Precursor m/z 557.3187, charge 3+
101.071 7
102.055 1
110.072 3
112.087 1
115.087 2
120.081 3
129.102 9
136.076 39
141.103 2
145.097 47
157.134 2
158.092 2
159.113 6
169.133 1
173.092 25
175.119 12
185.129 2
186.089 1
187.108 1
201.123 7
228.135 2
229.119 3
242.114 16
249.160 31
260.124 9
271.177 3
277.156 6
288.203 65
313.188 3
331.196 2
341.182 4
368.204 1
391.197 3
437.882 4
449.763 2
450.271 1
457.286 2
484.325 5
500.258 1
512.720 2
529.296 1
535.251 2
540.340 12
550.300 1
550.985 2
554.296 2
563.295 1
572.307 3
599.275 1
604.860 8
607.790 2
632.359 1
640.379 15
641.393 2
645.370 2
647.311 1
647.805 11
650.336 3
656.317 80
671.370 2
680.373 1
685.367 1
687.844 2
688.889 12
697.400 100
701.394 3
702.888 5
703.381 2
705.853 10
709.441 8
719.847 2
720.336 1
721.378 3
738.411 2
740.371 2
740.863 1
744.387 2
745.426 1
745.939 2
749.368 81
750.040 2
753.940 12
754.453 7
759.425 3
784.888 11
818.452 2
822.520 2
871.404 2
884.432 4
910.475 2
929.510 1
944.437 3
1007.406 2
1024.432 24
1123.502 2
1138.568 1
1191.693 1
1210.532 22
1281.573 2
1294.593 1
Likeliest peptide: YINAETRIPQPVIR (confidence 0.99)
Modified residues: none
Precursor error: +1.9 ppm
Matched intensity: 41%
Protein: Ferredoxin (Amuc_1611, B2ULY7)
Position in protein: 288-301
Organism: Akkermansia muciniphila
Observed mass: 1668.934 Da
Stretches of unproven order: T6-R7, P9-Q10, P11-V12
Peak assignments: y12(2+) at 697.400 | y2 at 288.203 | imm Y at 136.076 | a2 at 249.160 | y11(2+) at 640.379 | y13(2+) at 753.940 | y9(2+) at 540.340 | y12-NH3(2+) at 688.889 | y1 at 175.119 | y6 at 709.441 | y10(2+) at 604.860 | imm Q at 101.071 | b2 at 277.156 | y4 at 484.325 | y2-NH3 at 271.177 | b3 at 391.197 | y1-NH3 at 158.092 | y7 at 822.520 | imm E at 102.055 | imm R-NH3 at 112.087 | y13-NH3(2+) at 745.426 | y10-NH3 at 1191.693

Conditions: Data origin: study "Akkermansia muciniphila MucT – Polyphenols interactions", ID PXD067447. The origin of the sample is Akkermansia muciniphila ATCC BAA-835. Experimental condition: strain: MucT (ATCC BAA-835); material: cells; medium: basal medium; treatment: vehicle control; time: 21 h. The protease here was trypsin. Precursors were fragmented using HCD; instrument: Orbitrap Exploris 480.